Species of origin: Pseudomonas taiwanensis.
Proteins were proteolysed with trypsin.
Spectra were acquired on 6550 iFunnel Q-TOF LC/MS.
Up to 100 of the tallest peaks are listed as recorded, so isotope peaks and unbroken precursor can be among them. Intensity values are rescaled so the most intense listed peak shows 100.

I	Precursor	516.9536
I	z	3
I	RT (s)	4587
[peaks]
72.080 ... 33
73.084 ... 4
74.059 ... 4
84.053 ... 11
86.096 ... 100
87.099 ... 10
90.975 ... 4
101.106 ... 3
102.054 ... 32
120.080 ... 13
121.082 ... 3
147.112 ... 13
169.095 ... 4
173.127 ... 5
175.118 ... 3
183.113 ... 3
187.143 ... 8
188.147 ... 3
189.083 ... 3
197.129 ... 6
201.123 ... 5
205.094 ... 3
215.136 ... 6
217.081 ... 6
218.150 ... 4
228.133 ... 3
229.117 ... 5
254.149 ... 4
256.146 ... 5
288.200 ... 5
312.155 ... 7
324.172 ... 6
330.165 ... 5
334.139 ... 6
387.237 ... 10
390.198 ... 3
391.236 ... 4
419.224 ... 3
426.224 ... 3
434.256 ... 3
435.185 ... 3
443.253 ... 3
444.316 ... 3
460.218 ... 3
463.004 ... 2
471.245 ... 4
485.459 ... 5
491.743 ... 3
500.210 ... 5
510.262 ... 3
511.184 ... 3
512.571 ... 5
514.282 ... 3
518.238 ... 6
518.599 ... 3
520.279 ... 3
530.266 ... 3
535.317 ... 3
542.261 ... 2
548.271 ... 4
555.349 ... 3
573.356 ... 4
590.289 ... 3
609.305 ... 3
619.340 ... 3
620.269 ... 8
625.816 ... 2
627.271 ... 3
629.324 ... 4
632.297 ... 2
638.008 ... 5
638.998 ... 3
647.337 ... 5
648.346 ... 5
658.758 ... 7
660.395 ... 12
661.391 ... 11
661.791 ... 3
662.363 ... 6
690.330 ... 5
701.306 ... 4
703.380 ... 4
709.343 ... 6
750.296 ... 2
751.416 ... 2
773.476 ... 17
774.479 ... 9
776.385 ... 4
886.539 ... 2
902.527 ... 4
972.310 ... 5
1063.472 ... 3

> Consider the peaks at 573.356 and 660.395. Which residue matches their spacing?
The gap is 87.039, which matches serine (S), residue mass 87.032.

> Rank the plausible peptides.
LTGFEVELSELLAK, probability 0.99

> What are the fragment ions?
72.080 imm(V), 73.084 imm(V) isotope, 74.059 y1++, 86.096 imm(L/I), 87.099 imm(L/I) isotope, 101.106 imm(K), 102.054 imm(E), 120.080 imm(F), 121.082 imm(F) isotope, 147.112 y1, 187.143 a2, 197.129 b2-H2O, 201.123 y2-NH3, 215.136 b2, 217.081 internal-SE, 218.150 y2, 229.117 internal-EV, 254.149 b3-H2O, 312.155 internal-ELS-H2O, 330.165 internal-ELS, 334.139 internal-GFE, 387.237 y7++, 391.236 a4, 419.224 b4, 435.185 internal-TGFE, 443.253 y8-NH3++, 444.316 y4, 471.245 internal-EVEL, 530.266 b5-H2O, 548.271 b5, 555.349 y5-H2O, 573.356 y5, 619.340 a6, 629.324 b6-H2O, 647.337 b6, 660.395 y6, 773.476 y7, 774.479 y7 isotope, 776.385 b7, 902.527 y8

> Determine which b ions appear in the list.
b2, b4, b5, b6 and b7.

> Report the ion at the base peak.
The peak at m/z 86.096 is imm(L/I): the immonium ion of leucine or isoleucine.